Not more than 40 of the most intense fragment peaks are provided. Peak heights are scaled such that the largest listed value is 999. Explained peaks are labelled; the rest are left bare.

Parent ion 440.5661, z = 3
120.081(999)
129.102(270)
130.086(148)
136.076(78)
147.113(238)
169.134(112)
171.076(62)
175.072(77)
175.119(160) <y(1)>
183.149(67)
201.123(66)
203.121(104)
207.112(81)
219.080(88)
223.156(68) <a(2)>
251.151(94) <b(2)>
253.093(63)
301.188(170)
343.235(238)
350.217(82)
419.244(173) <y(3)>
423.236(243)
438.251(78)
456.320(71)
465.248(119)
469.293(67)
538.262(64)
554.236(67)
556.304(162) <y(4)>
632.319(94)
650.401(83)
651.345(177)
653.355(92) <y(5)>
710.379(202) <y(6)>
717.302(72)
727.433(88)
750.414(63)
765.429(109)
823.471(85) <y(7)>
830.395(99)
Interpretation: LHDMLGPHMLR
Conf.: fairly high
Other contenders: FSDDKDGVLPVK - very low
Different peptides fit this precursor.
Modified residues: none
Calculated monoisotopic mass: 1318.6638 Da
Mass error: +9.6 ppm
Bonds covered: 7 of 10
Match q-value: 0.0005
Taxon: Homo sapiens

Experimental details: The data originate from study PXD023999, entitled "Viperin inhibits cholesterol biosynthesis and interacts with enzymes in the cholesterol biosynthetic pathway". The origin of the sample is Homo sapiens. For digestion, trypsin was used. The fragmentation method was HCD, and the measurements were made on Orbitrap Fusion.